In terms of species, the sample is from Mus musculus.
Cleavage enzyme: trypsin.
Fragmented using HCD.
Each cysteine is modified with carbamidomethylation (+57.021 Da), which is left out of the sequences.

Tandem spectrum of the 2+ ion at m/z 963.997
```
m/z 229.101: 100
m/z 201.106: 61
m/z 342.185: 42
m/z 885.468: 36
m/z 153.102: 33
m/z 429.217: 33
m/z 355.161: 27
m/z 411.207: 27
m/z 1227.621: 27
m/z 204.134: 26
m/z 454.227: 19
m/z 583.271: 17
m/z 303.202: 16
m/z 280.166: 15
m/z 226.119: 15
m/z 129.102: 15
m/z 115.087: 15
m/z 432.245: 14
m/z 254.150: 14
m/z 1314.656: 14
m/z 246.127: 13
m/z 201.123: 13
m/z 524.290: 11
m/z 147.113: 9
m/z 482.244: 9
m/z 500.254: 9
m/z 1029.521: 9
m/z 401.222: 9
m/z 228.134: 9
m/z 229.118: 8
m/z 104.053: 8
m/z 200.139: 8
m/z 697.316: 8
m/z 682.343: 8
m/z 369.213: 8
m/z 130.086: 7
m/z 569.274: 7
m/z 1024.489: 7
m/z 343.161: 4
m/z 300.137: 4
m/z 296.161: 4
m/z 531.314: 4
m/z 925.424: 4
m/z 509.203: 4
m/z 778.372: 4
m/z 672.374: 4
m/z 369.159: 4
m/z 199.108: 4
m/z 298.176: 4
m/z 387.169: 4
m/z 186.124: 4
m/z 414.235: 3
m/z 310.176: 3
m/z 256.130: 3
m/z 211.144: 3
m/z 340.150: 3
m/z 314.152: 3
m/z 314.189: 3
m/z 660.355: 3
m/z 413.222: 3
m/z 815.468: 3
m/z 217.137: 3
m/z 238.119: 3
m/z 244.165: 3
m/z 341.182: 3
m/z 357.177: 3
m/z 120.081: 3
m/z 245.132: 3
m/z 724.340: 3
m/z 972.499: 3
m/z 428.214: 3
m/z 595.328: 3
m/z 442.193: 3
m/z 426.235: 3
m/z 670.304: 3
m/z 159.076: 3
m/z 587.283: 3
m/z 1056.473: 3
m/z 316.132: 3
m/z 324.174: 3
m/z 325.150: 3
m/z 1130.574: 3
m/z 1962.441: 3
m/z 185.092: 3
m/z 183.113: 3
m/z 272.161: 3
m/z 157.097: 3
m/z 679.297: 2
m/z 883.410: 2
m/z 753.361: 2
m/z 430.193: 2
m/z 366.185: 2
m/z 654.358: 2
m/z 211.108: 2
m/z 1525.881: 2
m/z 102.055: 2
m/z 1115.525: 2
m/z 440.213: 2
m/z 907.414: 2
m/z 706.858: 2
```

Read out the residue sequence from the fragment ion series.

The precursor's neutral mass is 1925.979 Da, given m/z 963.997 and charge 2+.

Stepping through the y ions from the C-terminus, beginning from water plus a proton (19.018):
y1 147.113: +128.095 = K
y2 204.134: +57.021 = G
y3 303.202: +99.068 = V
y4 432.245: +129.043 = E
y5 531.314: +99.069 = V
y6 660.355: +129.041 = E
y8 885.468: +225.113 = perhaps P + Q (order unknown)
y9 972.499: +87.031 = S
y10 1029.521: +57.022 = G
y11 1130.574: +101.053 = T
y12 1227.621: +97.047 = P
y13 1314.656: +87.035 = S
Taking the last y ion from MH+ leaves 612.33 = a stretch of undetermined residues

Take a proton (1.007) as the start and read the b series from the N-terminus:
b2 159.076: +158.069 = perhaps A + S, or G + T (order unknown)
b3 272.161: +113.085 = L/I
b4 369.213: +97.052 = P
b5 500.254: +131.041 = M

Across the two ladders, b 500.254 to the complement of y 1314.656: 113.08 = L/I

Combined: [158.069]LPMLSPTGS[225.113]EVEVGK. These steps give only the mass of each gap. Each L may be isoleucine.

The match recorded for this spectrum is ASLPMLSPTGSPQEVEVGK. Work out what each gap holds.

AS accounts for the 158.069 gap (calc. 158.069).
PQ accounts for the 225.113 gap (calc. 225.111).
Total: 1925.977 Da calculated, 1925.979 Da from the precursor.

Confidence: confident, 99%
Ions assigned: imm E 102.06, imm M 104.05, y1-H2O 129.10, y1-NH3 130.09, y1 147.11, b2 159.08, y2-H2O 186.12, y2 204.13, internal-PTG-H2O 238.12, a3 244.17, b3-H2O 254.15, internal-PTG 256.13, b3 272.16, internal-SLP-H2O 280.17, internal-SLP 298.18, y3 303.20, internal-LPM 342.19, internal-SPTG 343.16, internal-PQE 355.16, internal-QEV 357.18, b4 369.21, y4-H2O 414.24, internal-SLPM 429.22, y4 432.25, internal-PTGSP 440.21, internal-SPQE 442.19, internal-PQEV 454.23, b5-H2O 482.24, b5 500.25, y5 531.31, internal-PQEVE 583.27, b6-H2O 595.33, y6 660.36, internal-PQEVEV 682.34, y8 885.47, y9 972.50, y10 1029.52, y11 1130.57, y12 1227.62, y13 1314.66